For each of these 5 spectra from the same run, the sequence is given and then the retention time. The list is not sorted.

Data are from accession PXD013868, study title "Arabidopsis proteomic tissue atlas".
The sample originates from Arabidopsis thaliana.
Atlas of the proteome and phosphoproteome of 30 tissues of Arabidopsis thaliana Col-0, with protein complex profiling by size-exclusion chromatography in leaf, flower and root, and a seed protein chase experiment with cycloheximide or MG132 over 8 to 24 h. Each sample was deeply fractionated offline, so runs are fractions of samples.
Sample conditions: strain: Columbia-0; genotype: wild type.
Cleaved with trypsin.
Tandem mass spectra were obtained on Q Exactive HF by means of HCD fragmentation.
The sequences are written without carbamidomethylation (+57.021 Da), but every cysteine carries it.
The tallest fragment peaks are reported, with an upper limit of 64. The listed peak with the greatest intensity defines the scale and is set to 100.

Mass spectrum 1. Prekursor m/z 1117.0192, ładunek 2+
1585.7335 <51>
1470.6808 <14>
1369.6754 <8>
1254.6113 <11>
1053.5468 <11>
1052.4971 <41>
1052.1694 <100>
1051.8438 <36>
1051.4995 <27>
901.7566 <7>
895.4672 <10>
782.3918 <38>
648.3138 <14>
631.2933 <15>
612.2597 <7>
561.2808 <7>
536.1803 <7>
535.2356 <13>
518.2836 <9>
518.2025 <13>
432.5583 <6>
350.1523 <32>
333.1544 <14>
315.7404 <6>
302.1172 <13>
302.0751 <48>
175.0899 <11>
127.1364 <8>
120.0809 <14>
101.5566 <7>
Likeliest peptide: AMFANIDTDNSGTITYEELK
Estimated confidence: near certain
Interpreted peaks: {"y4": 518.2836, "y6 +TY": 782.3918, "y7 +I": 895.4672, "y9 +GT": 1053.5468, "y11 +NS": 1254.6113, "y12 +D": 1369.6754, "y13 +T": 1470.6808, "y14 +D": 1585.7335, "b3 +AMF": 350.1523, "b5 +AN": 535.2356, "b6 +I": 648.3138, "b5-NH3": 518.2025, "b6-NH3": 631.2933, "a2": 175.0899, "int FAN": 333.1544, "imm F": 120.0809}
Recorded at 86.5 min

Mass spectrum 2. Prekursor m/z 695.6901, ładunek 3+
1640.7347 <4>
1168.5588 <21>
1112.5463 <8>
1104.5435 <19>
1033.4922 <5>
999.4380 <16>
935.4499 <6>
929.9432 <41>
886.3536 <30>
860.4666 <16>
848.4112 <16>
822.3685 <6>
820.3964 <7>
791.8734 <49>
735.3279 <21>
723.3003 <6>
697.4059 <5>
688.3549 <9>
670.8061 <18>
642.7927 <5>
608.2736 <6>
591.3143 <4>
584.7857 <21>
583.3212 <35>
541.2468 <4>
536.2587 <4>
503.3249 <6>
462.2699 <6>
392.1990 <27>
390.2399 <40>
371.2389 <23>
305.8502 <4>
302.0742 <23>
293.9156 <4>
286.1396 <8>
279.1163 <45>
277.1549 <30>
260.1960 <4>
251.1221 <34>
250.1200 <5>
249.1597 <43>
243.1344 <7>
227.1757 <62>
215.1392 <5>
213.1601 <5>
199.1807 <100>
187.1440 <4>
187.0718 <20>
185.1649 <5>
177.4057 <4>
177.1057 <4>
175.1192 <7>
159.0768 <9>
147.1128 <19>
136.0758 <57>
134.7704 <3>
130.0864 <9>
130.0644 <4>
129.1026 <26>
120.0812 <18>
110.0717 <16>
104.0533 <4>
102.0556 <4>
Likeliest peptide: LIYILEGDPNHSDAAESIK
Estimated confidence: near certain
Interpreted peaks: {"y1 +K": 147.1128, "y2 +I": 260.1960, "y8": 820.3964, "y10^2+ +NH": 536.2587, "y11 +P": 1168.5588, "y11^2+": 584.7857, "y13^2+ +GD": 670.8061, "y14^2+ +E": 735.3279, "y15^2+ +L": 791.8734, "y16^2+ +I": 848.4112, "y17^2+ +Y": 929.9432, "b2 +LI": 227.1757, "b3 +Y": 390.2399, "b4 +I": 503.3249, "y1-H2O": 129.1026, "y1-NH3": 130.0864, "a2": 199.1807, "int EG-CO": 159.0768, "int EG": 187.0718, "int LE-CO": 215.1392, "int LE": 243.1344, "int IY-CO": 249.1597, "int IY": 277.1549, "imm E": 102.0556, "imm H": 110.0717, "imm Y": 136.0758}
Recorded at 77.9 min

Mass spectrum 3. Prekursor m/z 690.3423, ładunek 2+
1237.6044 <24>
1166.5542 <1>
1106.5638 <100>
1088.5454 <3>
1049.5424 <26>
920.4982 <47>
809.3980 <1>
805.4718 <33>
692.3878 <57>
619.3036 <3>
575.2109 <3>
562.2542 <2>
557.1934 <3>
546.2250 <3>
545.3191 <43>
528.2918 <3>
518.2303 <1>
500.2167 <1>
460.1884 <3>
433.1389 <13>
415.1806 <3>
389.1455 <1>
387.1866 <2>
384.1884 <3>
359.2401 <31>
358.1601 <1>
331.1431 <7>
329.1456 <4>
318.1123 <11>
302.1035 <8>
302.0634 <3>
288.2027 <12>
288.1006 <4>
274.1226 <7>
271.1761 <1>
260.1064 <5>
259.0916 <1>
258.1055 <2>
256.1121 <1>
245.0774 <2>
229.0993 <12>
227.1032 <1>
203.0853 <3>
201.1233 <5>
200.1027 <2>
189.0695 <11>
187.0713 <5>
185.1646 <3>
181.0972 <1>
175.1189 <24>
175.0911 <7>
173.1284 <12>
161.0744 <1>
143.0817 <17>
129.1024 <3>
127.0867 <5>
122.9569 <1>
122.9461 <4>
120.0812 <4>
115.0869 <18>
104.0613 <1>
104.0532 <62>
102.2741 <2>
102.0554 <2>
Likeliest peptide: AAMGEDLFWAIR
Estimated confidence: near certain
Interpreted peaks: {"y1 +R": 175.1189, "y2 +I": 288.2027, "y3 +A": 359.2401, "y4 +W": 545.3191, "y5 +F": 692.3878, "y6 +L": 805.4718, "y7 +D": 920.4982, "y8 +E": 1049.5424, "y9 +G": 1106.5638, "y10 +M": 1237.6044, "y10^2+": 619.3036, "b2 +AA": 143.0817, "b3 +M": 274.1226, "b4 +G": 331.1431, "b5 +E": 460.1884, "b6 +D": 575.2109, "y2-NH3": 271.1761, "y4-NH3": 528.2918, "y9-H2O": 1088.5454, "b3-H2O": 256.1121, "a2": 115.0869, "int MG-CO": 161.0744, "int AM-CO": 175.0911, "int GE": 187.0713, "int MG": 189.0695, "int AM": 203.0853, "int ED": 245.0774, "int AMG": 260.1064, "int MGE": 318.1123, "int EDL": 358.1601, "int GEDL": 415.1806, "int MGED": 433.1389, "imm E": 102.0554, "imm M": 104.0532, "imm F": 120.0812}
Recorded at 104.3 min

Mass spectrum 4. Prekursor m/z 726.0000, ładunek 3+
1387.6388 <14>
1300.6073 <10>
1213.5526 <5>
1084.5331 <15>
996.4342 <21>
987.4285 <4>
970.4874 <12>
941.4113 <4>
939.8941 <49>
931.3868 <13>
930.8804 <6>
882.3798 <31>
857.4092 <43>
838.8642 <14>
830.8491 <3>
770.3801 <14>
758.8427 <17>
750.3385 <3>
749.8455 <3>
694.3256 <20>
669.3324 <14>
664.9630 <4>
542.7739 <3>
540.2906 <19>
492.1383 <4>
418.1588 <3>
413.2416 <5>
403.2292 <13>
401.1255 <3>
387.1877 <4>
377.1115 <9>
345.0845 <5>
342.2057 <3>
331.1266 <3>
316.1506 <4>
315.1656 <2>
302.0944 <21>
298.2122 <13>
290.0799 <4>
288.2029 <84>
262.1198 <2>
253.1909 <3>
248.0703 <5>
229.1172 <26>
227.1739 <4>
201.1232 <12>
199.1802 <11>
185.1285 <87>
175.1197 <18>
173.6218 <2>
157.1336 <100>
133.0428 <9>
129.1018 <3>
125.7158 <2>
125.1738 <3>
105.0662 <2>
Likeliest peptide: ALIDSCESSENLSTEHDIR
Estimated confidence: near certain
Interpreted peaks: {"y1 +R": 175.1197, "y2 +I": 288.2029, "y3 +D": 403.2292, "y4 +H": 540.2906, "y5 +E": 669.3324, "y6 +T": 770.3801, "y7 +S": 857.4092, "y8 +L": 970.4874, "y9 +N": 1084.5331, "y9^2+": 542.7739, "y11 +SE": 1300.6073, "y12 +S": 1387.6388, "y12^2+": 694.3256, "y13^2+ +E": 758.8427, "y14^2+ +C": 838.8642, "y15^2+ +S": 882.3798, "y16^2+ +D": 939.8941, "y17^2+ +I": 996.4342, "b2 +AL": 185.1285, "b3 +I": 298.2122, "b4 +D": 413.2416, "y13-H2O^2+": 749.8455, "y13-NH3^2+": 750.3385, "y16-H2O^2+": 930.8804, "y16-NH3^2+": 931.3868, "y17-H2O^2+": 987.4285, "a2": 157.1336, "int LI-CO": 199.1802, "int LS": 201.1232, "int LI": 227.1739, "int ID": 229.1172, "int SC": 248.0703, "int CE": 290.0799, "int NLS": 315.1656, "int IDS": 316.1506, "int SEN": 331.1266, "int SCE": 377.1115, "int SSEN": 418.1588, "int DSCE": 492.1383, "imm C(cam)": 133.0428}
Recorded at 56.7 min

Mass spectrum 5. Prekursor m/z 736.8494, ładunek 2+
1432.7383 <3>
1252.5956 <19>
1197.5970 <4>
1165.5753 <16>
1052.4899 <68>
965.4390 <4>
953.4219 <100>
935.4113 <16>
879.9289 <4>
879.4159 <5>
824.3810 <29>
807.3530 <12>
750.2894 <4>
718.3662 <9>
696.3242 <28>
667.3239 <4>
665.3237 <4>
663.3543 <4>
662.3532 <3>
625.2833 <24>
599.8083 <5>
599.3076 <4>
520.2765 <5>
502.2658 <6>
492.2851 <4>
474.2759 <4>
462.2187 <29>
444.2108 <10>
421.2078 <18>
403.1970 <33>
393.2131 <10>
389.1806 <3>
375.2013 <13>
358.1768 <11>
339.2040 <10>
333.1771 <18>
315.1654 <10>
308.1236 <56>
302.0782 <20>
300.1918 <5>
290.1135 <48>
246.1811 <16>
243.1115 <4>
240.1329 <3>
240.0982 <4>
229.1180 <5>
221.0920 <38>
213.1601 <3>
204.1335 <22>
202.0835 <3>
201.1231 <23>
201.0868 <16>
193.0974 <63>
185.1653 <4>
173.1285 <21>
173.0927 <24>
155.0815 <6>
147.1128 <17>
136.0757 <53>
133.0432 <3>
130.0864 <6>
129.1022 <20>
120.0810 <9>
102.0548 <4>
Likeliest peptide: GYSLVEQAYEEGK
Estimated confidence: near certain
Interpreted peaks: {"y1 +K": 147.1128, "y2 +G": 204.1335, "y3 +E": 333.1771, "y4 +E": 462.2187, "y5 +Y": 625.2833, "y6 +A": 696.3242, "y7 +Q": 824.3810, "y8 +E": 953.4219, "y9 +V": 1052.4899, "y10 +L": 1165.5753, "y11 +S": 1252.5956, "b2 +GY": 221.0920, "b3 +S": 308.1236, "b4 +L": 421.2078, "b5 +V": 520.2765, "y1-H2O": 129.1022, "y1-NH3": 130.0864, "y3-H2O": 315.1654, "y4-H2O": 444.2108, "y7-NH3": 807.3530, "y8-H2O": 935.4113, "b3-H2O": 290.1135, "b4-H2O": 403.1970, "b5-H2O": 502.2658, "a2": 193.0974, "a4": 393.2131, "a5": 492.2851, "int SL-CO": 173.1285, "int LV-CO": 185.1653, "int SL": 201.1231, "int LV": 213.1601, "int VE": 229.1180, "int SLV": 300.1918, "imm E": 102.0548, "imm Y": 136.0757}
Recorded at 68.3 min